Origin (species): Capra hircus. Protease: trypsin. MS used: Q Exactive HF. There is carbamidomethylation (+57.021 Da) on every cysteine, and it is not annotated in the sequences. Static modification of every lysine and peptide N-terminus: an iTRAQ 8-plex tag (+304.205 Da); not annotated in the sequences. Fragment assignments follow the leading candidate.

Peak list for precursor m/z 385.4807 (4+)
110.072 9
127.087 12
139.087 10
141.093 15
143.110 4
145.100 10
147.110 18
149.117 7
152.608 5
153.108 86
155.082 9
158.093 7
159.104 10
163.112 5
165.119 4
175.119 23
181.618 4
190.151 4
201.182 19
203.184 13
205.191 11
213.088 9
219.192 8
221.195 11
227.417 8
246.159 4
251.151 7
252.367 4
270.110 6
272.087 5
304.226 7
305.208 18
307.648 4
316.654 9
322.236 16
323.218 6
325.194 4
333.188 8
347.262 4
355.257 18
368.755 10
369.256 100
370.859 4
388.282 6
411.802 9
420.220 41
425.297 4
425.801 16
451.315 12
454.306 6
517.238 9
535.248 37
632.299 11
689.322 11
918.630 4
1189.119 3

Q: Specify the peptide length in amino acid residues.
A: 9 residues long.

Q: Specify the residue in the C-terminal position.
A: Arginine (R)

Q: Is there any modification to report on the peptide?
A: The answer is no.

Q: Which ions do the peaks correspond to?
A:
| m/z | ion |
|---|---|
| 369.256 | b(1)²⁺ |
| 420.220 | y(4) |
| 535.248 | y(5) |
| 175.119 | y(1) |
| 425.801 | b(2)²⁺ |
| 689.322 | y(7) |
| 632.299 | y(6) |
| 316.654 | y(6)²⁺ |
| 517.238 | y(5)-H2O |
| 333.188 | y(3) |
| 158.093 | y(1)-NH3 |
| 270.110 | internal-GPD |
| 307.648 | y(6)-H2O²⁺ |
| 246.159 | y(2) |

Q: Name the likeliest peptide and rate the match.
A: KLGPDSSAR
Confidence in the match: secure, 99%
Not ruled out: none found

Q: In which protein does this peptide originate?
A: E3 ubiquitin-protein ligase (A0A8C2PGN4), residues 1463 to 1471; the same sequence is also encoded elsewhere (other genes: 1).

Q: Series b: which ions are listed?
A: b1 and b2.